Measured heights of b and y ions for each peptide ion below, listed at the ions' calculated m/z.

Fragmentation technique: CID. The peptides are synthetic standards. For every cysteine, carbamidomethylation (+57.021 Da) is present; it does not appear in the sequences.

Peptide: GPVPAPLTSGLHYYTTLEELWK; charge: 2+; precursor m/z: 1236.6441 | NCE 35
575.3188 2 y4
704.3614 2 y5
817.4454 2 y6
918.4931 2 y7
990.5618 2 b11
1014.0096 1 b19^2+
1019.5408 3 y8
1026.0278 24 y17^2+
1061.5464 2 y18^2+
1070.5516 3 b20^2+
1110.0728 100 y19^2+
1127.6207 3 b12
1159.6069 7 y20^2+
1163.5913 3 b21^2+
1182.6041 5 y9
1208.1334 1 y21^2+
1290.6841 2 b13
1345.6675 5 y10
1453.7474 2 b14
1482.7263 7 y11
1554.7952 1 b15
1595.8104 1 y12
1652.8319 3 y13
1739.8639 3 y14
1768.9269 2 b17
1840.9116 2 y15
1897.9695 1 b18

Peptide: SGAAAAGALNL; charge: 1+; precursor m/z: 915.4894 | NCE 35
358.1721 2 b5
359.2289 1 y3
429.2092 6 b6
486.2307 6 b7
487.2875 9 y5
557.2678 41 b8
558.3246 26 y6
629.3617 17 y7
670.3519 100 b9
700.3988 7 y8
771.4359 2 y9
784.3948 64 b10

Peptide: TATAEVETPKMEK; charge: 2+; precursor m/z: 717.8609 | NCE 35
274.1397 6 b3
276.1554 5 y2
345.1768 3 b4
367.1993 3 y6^2+
407.1959 13 y3
431.7206 2 y7^2+
474.2195 13 b5
481.2548 4 y8^2+
514.7666 1 b10^2+
535.2908 6 y4
545.7761 6 y9^2+
573.2878 11 b6
580.2868 1 b11^2+
581.2946 19 y10^2+
632.3436 100 y5
644.8081 4 b12^2+
667.3370 9 y12^2+
702.3304 10 b7
733.3913 44 y6
803.3781 9 b8
862.4339 73 y7
961.5023 66 y8
1028.5259 3 b10
1090.5449 33 y9
1159.5664 9 b11
1161.5820 16 y10
1262.6296 9 y11
1288.6089 18 b12

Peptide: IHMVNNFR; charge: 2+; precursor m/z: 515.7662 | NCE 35
175.1190 2 y1
251.1503 39 b2
322.1874 2 y2
382.1907 18 b3
436.2303 2 y3
459.2242 39 y7^2+
481.2592 5 b4
550.2732 9 y4
649.3416 24 y5
780.3821 100 y6
856.4134 1 b7

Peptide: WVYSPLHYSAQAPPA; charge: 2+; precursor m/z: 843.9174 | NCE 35
284.1605 51 y3
355.1976 12 y4
483.2562 2 y5
536.2504 3 b4
633.3031 1 b5
666.8222 1 b11^2+
701.3435 2 y13^2+
702.3408 16 b12^2+
746.3872 2 b6
750.8671 35 b13^2+
799.3936 8 b14^2+
804.3887 5 y8
883.4461 2 b7
941.4476 2 y9
1046.5094 2 b8
1133.5415 2 b9
1151.5844 14 y11
1204.5786 3 b10
1332.6372 22 b11
1403.6743 100 b12
1500.7482 1 y14

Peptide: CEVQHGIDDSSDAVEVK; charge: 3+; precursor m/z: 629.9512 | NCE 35
246.1812 16 y2
273.1683 3 y5^2+
290.0805 21 b2
327.6368 5 b5^2+
356.1476 16 b6^2+
374.1978 3 y7^2+
375.2238 12 y3
389.1489 16 b3
412.6896 22 b7^2+
417.7138 2 y8^2+
470.2031 38 b8^2+
474.2922 18 y4
475.2273 5 y9^2+
517.2075 6 b4
527.7166 26 b9^2+
532.7407 3 y10^2+
545.3293 38 y5
571.2325 31 b10^2+
589.2828 3 y11^2+
614.7486 10 b11^2+
617.7935 28 y12^2+
654.2664 13 b5
660.3563 44 y6
672.2621 25 b12^2+
686.3230 25 y13^2+
707.7806 18 b13^2+
711.2879 10 b6
747.3883 66 y7
750.3522 12 y14^2+
757.3148 13 b14^2+
799.8865 100 y15^2+
821.8361 26 b15^2+
824.3719 18 b7
834.4203 38 y8
864.4078 8 y16^2+
871.3703 9 b16^2+
939.3989 8 b8
949.4473 29 y9
1054.4258 7 b9
1064.4742 46 y10
1141.4579 3 b10
1177.5583 2 y11
1234.5797 4 y12
1414.5540 1 b13

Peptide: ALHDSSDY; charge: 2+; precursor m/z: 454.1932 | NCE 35
182.0812 41 y1
297.1081 14 y2
322.1874 3 b3
363.6563 15 b7^2+
384.1401 2 y3
418.6747 5 y7^2+
437.2143 12 b4
524.2463 4 b5
586.1991 1 y5
611.2784 13 b6
723.2580 1 y6
726.3053 100 b7

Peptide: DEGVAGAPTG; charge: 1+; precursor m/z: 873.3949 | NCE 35
274.1397 3 y3
302.0983 1 b3
345.1768 2 y4
402.1983 2 y5
472.2038 3 b5
473.2354 6 y6
529.2253 2 b6
572.3038 9 y7
600.2624 100 b7
629.3253 3 y8
697.3151 2 b8
758.3679 3 y9
798.3629 9 b9

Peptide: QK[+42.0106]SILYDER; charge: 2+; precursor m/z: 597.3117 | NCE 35
175.1190 2 y1
299.1714 10 b2
304.1616 50 y2
386.2034 2 b3
419.1885 48 y3
499.2875 3 b4
533.2824 2 y8^2+
582.2518 76 y4
612.3715 3 b5
695.3359 100 y5
775.4349 3 b6
808.4199 14 y6
890.4618 30 b7
895.4520 54 y7
1065.5575 2 y8

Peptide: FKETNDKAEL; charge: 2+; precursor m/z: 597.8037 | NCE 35
261.1445 6 y2
276.1707 39 b2
288.1554 1 y5^2+
332.1816 2 y3
368.1690 1 b6^2+
405.2133 18 b3
460.2766 21 y4
467.7351 9 b8^2+
506.2609 1 b4
524.2695 31 y9^2+
532.2563 100 b9^2+
575.3035 39 y5
620.3038 5 b5
689.3464 11 y6
735.3308 20 b6
790.3941 34 y7
863.4258 13 b7
919.4367 71 y8
934.4629 22 b8
1063.5055 3 b9

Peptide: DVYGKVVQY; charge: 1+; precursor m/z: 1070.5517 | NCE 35
378.1660 5 b3
435.1874 11 b4
563.2824 27 b5
636.3715 5 y5
662.3508 100 b6
693.3930 18 y6
761.4192 97 b7
856.4564 24 y7
889.4778 75 b8
955.5247 18 y8

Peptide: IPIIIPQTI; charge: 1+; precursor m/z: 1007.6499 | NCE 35
324.2282 21 b3
437.3122 66 b4
458.2609 80 y4
550.3963 100 b5
571.3450 17 y5
647.4490 3 b6
684.4291 7 y6
775.5076 13 b7
876.5553 26 b8
894.5659 6 y8

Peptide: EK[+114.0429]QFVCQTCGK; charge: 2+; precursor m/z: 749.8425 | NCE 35
297.1392 13 y5^2+
364.1649 30 y3
372.1878 24 b2
453.7105 3 b6^2+
465.2126 56 y4
500.2463 34 b3
517.7398 13 b7^2+
568.2637 3 b8^2+
593.2712 54 y5
647.3148 18 b4
648.2790 18 b9^2+
676.7897 27 b10^2+
685.3212 62 y10^2+
753.3018 28 y6
852.3702 96 y7
906.4138 7 b6
999.4387 100 y8
1034.4724 12 b7
1127.4972 85 y9
1135.5200 3 b8
1352.5721 10 b10

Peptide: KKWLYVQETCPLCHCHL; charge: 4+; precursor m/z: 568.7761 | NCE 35
240.4795 1 b5^3+
242.7652 1 y5^3+
269.1608 2 y2
283.6288 2 y4^2+
359.2027 1 b8^3+
360.2156 3 b5^2+
363.6442 2 y5^2+
366.1544 2 y8^3+
392.8853 3 b9^3+
399.8369 5 y9^3+
409.7498 19 b6^2+
420.1862 2 y6^2+
429.1915 5 y3
443.2765 5 b3
446.2288 2 b10^3+
468.7126 17 y7^2+
473.7791 13 b7^2+
485.5373 8 y11^3+
516.2744 4 b12^3+
518.5601 20 y12^3+
538.3004 11 b8^2+
548.7279 12 y8^2+
556.3606 15 b4
588.8242 5 b9^2+
599.2517 31 y9^2+
610.6093 2 y14^3+
615.3043 3 b14^3+
663.7730 55 y10^2+
668.8395 10 b10^2+
672.6357 6 y15^3+
714.3341 52 b16^3+
715.3340 27 y16^3+
717.3659 7 b11^2+
719.4239 100 b5
726.2810 13 y5
727.8023 51 y11^2+
773.9080 3 b12^2+
777.3365 29 y12^2+
818.4923 9 b6
839.3651 2 y6
858.8682 5 y13^2+
936.4178 8 y7
946.5509 1 b7
1008.4499 2 y15^2+